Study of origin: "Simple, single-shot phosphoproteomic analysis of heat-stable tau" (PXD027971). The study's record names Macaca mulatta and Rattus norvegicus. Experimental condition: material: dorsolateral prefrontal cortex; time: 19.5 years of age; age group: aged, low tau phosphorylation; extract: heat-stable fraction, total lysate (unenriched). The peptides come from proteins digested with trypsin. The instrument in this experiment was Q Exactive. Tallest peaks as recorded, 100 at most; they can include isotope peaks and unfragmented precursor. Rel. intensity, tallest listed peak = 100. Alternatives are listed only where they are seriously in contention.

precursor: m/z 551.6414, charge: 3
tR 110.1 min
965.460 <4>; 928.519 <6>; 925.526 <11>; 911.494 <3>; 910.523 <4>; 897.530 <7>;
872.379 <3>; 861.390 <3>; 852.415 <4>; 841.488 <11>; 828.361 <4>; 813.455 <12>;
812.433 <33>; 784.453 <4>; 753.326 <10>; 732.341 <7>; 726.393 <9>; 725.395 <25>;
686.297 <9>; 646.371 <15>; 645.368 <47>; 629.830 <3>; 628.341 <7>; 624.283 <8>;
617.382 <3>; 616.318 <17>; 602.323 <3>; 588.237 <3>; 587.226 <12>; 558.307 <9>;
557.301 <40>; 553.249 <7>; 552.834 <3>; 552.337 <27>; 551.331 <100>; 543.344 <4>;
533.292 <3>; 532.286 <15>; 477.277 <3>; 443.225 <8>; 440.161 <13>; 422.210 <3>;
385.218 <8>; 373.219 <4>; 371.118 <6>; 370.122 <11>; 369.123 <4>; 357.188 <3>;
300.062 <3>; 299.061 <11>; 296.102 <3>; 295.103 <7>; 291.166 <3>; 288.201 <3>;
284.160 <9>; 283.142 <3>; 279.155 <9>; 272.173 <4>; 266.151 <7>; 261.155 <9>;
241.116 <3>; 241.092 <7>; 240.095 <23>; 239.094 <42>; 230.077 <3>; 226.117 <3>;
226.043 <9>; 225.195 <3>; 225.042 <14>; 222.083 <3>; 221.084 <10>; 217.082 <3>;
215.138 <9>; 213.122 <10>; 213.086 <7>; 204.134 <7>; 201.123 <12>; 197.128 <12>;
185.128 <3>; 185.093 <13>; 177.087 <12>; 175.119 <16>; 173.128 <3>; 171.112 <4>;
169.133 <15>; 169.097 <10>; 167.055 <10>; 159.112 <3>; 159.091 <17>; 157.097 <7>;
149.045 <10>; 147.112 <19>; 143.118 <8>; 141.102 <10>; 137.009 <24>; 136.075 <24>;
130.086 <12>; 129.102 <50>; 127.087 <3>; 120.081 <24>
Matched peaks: 175.119 y1 | 373.219 y3 | 557.301 y5 | 279.155 y5++ | 628.341 y6 | 725.395 y7 | 812.433 y8 | 911.494 y9 | 385.218 b3 | 532.286 b4 | 645.368 b5 | 841.488 b7 | 928.519 b8 | 443.225 y4-NH3 | 127.087 b2-NH3++ | 910.523 b8-H2O | 266.151 internal-PAP | 284.160 internal-PVS | 120.081 immonium F | 533.292 b4 iso1 | 558.307 y5 iso1 | 646.371 b5 iso1 | 726.393 y7 iso1
Best candidate: RIDFIPVSPAPSPTR
P(correct): 99%
PTMs: none | Molecular formula: C75H121N21O21 | Intensity explained: 28% | Neutral mass: 1651.902 Da | Stretches of unproven order: R1-D3, P11-S12, P13-T14